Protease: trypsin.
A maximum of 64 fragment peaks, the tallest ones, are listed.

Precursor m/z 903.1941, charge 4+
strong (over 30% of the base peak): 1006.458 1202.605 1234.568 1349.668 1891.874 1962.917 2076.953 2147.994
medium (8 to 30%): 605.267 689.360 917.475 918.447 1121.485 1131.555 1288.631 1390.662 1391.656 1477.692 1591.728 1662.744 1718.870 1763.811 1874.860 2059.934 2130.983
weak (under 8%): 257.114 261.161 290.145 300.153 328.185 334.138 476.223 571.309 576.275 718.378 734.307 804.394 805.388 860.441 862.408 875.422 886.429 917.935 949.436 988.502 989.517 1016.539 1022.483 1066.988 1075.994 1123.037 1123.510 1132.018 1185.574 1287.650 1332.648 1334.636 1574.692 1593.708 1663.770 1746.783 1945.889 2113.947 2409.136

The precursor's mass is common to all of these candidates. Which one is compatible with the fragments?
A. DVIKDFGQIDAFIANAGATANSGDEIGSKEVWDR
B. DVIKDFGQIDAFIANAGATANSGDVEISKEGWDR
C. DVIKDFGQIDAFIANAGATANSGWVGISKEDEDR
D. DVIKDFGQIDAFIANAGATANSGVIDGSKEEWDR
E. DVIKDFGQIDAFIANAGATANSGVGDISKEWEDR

Candidate D. The number of matched b and y ions is 20 for A, 20 for B, 19 for C, 26 for D and 24 for E.

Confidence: 0.99
Ions assigned: 290.15 [y2]; 476.22 [y3]; 605.27 [y4]; 734.31 [y5]; 862.41 [y6]; 949.44 [y7]; 1006.46 [y8]; 1121.49 [y9]; 1234.57 [y10]; 1390.66 [y12]; 1477.69 [y13]; 1591.73 [y14]; 1763.81 [y16]; 917.94 [y17++]; 1891.87 [y18]; 1962.92 [y19]; 2076.95 [y20]; 2147.99 [y21]; 328.19 [b3]; 571.31 [b5]; 718.38 [b6]; 1016.54 [b9]; 1131.56 [b10]; 1202.61 [b11]; 1349.67 [b12]; 1718.87 [b16]; 1574.69 [y14-NH3]; 1746.78 [y16-NH3]; 1874.86 [y18-NH3]; 1945.89 [y19-NH3]; 2059.93 [y20-NH3]; 2130.98 [y21-NH3]; 886.43 [b8-NH3]; 1185.57 [b11-NH3]; 1332.65 [b12-NH3]; 261.16 [int(FI)]; 300.15 [int(IDA)]; 334.14 [int(DAF)]